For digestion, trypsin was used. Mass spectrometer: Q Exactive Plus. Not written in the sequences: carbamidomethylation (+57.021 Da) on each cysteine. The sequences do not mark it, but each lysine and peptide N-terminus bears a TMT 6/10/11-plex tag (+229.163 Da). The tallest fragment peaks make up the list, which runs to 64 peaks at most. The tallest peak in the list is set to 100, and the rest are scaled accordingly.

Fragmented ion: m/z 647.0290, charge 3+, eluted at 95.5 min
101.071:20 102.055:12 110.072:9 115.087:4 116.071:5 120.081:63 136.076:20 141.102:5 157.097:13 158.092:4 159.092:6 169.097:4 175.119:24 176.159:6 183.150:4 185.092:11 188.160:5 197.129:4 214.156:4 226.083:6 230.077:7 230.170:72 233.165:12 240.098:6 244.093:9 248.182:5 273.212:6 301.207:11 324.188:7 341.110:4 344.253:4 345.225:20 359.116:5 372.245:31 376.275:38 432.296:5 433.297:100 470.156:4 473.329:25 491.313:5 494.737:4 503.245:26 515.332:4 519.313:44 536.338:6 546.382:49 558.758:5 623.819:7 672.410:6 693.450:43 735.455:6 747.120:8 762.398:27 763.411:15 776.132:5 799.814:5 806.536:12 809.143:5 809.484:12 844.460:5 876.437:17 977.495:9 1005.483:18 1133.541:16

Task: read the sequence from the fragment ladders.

A neutral mass of 1938.065 Da follows from the precursor at m/z 647.0290 with charge 3+.

y series, C-terminal residue first, counted from water plus a proton (19.018):
y1 376.275: +357.257 = K(+229.16)
y2 433.297: +57.022 = G
y3 546.382: +113.085 = L/I
y4 693.450: +147.068 = F
y5 806.536: +113.086 = L/I
From the end of the y ladder to the whole peptide (MH+): 1132.54 = unidentified residues

b series, read from the N-terminus, beginning at a proton (1.007):
b1 301.207: +300.200 = A with the terminal +229.16
b2 372.245: +71.038 = A
b3 519.313: +147.068 = F
b5 762.398: +243.085 = possibly D + Q, or E + N, or G + W (order not shown)
b6 876.437: +114.039 = N
b7 1005.483: +129.046 = E
b8 1133.541: +128.058 = Q

Combined: AAF{243.085}NEQLFLGK. These steps give only the mass of each gap. L stands for leucine or isoleucine, which have the same mass.

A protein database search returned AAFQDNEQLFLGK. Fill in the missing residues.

243.085 = QD (calculated 243.086)
The whole peptide comes to 1938.062 Da, against 1938.065 measured.

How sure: 99%
Peak identities: [(101.071, "immonium Q"), (102.055, "immonium E"), (120.081, "immonium F"), (230.077, "internal DN"), (230.170, "intact tag"), (244.093, "internal QD"), (273.212, "a1+"), (301.207, "b1+"), (344.253, "a2+"), (372.245, "b2+"), (376.275, "y1+"), (433.297, "y2+"), (491.313, "a3+"), (519.313, "b3+"), (546.382, "y3+"), (693.450, "y4+"), (762.398, "b5+"), (806.536, "y5+"), (876.437, "b6+"), (1005.483, "b7+"), (1133.541, "b8+")]